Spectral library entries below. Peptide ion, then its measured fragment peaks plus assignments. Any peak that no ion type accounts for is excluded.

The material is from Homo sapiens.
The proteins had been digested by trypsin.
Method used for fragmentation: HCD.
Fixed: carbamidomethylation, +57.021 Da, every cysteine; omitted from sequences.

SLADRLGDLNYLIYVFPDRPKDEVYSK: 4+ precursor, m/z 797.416
120.081 20 imm(F)
129.102 21 y(1)-H2O
130.087 8 y(1)-NH3
136.076 100 imm(Y)
147.113 12 y(1)
173.128 36 a(2)
199.181 13 internal-LI-CO
201.123 13 b(2)
216.134 6 y(2)-H2O
227.175 7 internal-LI
234.145 27 y(2)
249.159 20 internal-YL-CO
263.139 16 b(5)-H2O++
277.154 24 internal-YL
376.222 6 internal-IYV
379.197 4 y(3)-H2O
390.239 4 internal-YLI
397.209 16 y(3)
496.276 4 y(4)
528.274 4 b(10)++
543.286 5 b(5)
609.809 18 b(11)++
625.318 8 y(5)
667.340 15 y(11)++
732.364 5 y(12)-NH3++
740.873 17 y(12)++
741.379 18 y(12)++ isotope
790.406 12 y(13)++
828.420 28 b(8)
871.939 24 y(14)++
928.484 16 y(15)++
941.505 11 b(9)
1055.547 43 b(10)
1190.621 13 a(11)
1218.612 16 b(11)
1303.698 5 a(12)
1331.685 11 b(12)
1333.680 16 y(11)
1480.727 5 y(12)
Match confidence: very high, 99%

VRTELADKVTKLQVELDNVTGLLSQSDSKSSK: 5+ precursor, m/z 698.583
101.072 6 imm(Q)
102.055 12 imm(E)
120.081 100 b(2)-NH3++
129.102 51 y(1)-H2O
130.087 7 y(1)-NH3
147.113 11 y(1)
157.133 9 internal-LA-CO
159.077 6 internal-TG
185.129 6 internal-LA
187.071 7 internal-AD
201.123 12 internal-VT
216.098 6 internal-SQ
229.118 10 internal-VE
242.149 7 internal-LQ
321.177 7 y(3)
486.270 7 b(4)
536.306 10 y(5)
599.358 6 b(5)
647.031 9 b(17)+++
670.391 7 b(6)
685.049 12 b(18)+++
738.361 16 y(7)
785.414 22 b(7)
791.472 6 b(14)++
849.394 7 y(8)-NH3
855.990 6 b(15)++
856.489 7 b(15)++ isotope
866.421 8 y(8)
913.519 7 b(8)
953.452 28 y(9)
970.046 6 b(17)++
1027.068 10 b(18)++
1066.540 12 y(10)
Match confidence: very high, 99%

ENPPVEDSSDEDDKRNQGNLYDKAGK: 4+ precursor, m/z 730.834
102.056 28 a(1)
129.103 98 y(1)-H2O
130.087 13 y(1)-NH3
136.076 15 imm(Y)
147.113 21 y(1)
169.134 100 internal-PV-CO
186.124 9 y(2)-H2O
197.129 41 internal-PV
204.134 34 y(2)
216.098 12 a(2)
226.082 61 b(2)-H2O
227.066 19 b(2)-NH3
244.093 42 b(2)
244.130 9 internal-DK
275.172 43 y(3)
323.135 10 b(3)-H2O
326.171 13 internal-PVE
385.257 9 y(4)-H2O
403.267 41 y(4)
423.224 14 internal-PPVE
441.198 16 internal-PVED
518.295 19 y(5)
538.253 19 internal-PPVED
670.067 21 y(24)++++
670.317 31 y(24)++++ isotope
681.357 34 y(6)
737.899 10 y(13)-NH3++
746.407 42 y(13)++
794.446 12 y(7)
803.930 16 y(14)++
860.731 17 y(23)+++
893.087 21 y(24)+++
917.438 11 y(16)-NH3++
925.957 11 y(16)++
1061.995 9 y(19)-NH3++
1070.495 13 y(19)++
1119.500 10 y(20)-NH3++
1128.020 11 y(20)++
1183.531 10 y(21)-H2O++
1192.532 16 y(21)++
Match confidence: very high, 99%

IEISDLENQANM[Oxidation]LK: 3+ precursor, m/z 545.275
147.113 13 y(1)
201.123 6 internal-IS
215.140 47 a(2)
243.110 16 internal-NQ
243.135 75 b(2)
260.197 11 y(2)
316.153 9 internal-ISD
356.219 7 b(3)
360.686 7 y(6)++
407.235 7 y(3)
417.713 9 y(7)++
445.193 9 internal-EISD
521.276 64 y(4)
540.266 27 b(5)-H2O
558.279 77 b(5)
592.312 100 y(5)
671.363 32 b(6)
696.345 11 y(12)++
703.349 24 y(6)-NH3
720.381 37 y(6)
800.406 27 b(7)
817.389 13 y(7)-NH3
834.414 37 y(7)
Match confidence: very high, 99%